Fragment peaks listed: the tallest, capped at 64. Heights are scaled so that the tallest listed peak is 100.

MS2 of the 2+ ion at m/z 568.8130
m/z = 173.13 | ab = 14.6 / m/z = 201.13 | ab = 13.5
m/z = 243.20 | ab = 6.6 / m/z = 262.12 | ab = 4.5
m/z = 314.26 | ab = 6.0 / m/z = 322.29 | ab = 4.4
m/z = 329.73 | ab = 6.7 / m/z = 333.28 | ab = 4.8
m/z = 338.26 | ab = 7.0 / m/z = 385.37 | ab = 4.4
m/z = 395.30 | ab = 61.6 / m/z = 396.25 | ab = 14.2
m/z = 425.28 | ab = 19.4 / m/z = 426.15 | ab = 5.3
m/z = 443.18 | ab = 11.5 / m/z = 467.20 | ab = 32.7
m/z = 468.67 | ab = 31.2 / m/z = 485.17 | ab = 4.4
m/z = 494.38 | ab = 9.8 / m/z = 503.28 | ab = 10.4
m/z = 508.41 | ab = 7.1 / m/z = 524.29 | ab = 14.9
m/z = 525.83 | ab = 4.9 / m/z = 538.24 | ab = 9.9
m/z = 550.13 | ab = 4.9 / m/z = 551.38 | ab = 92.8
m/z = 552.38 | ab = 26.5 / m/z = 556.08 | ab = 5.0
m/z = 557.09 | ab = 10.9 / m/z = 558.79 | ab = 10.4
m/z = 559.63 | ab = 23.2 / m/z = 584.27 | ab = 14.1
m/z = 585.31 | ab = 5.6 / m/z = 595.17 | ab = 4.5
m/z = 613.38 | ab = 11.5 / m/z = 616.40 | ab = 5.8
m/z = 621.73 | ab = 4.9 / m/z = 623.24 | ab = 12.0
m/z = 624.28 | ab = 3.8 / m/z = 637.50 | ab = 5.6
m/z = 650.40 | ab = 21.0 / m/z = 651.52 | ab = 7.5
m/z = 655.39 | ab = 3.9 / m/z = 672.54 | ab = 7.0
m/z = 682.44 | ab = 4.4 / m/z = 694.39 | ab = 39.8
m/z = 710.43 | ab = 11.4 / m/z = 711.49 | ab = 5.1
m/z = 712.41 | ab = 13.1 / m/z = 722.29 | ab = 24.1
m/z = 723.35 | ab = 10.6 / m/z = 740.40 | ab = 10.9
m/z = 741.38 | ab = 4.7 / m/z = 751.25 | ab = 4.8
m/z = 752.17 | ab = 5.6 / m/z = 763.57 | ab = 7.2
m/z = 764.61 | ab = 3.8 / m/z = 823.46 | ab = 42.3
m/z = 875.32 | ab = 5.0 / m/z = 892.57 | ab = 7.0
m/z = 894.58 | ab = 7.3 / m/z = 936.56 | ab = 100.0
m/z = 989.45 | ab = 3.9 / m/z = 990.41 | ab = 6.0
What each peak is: 262.12 y2; 524.29 y4; 637.50 y5; 694.39 y6; 823.46 y7; 936.56 y8; 468.67 y8^2; 201.13 b2; 314.26 b3; 443.18 b4; 613.38 b6; 712.41 b7; 990.41 b9; 173.13 a2; 425.28 b4-H2O or y3; 559.63 prec-H2O^2
Best candidate: SILEGIVYDK - 0.99
Modifications: none; Chemical formula: C52H85N11O17; Theoretical neutral mass: 1135.6125 Da; Error: -0.9 ppm; Bonds covered: 8 of 9

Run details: The sample was taken from Bacteroides thetaiotaomicron. Sample conditions: strain: 3731. enzyme=trypsin. The spectra come from LTQ Orbitrap Classic, and fragmentation was by CID. Fragment masses are of low resolution, good to about 0.5 m/z.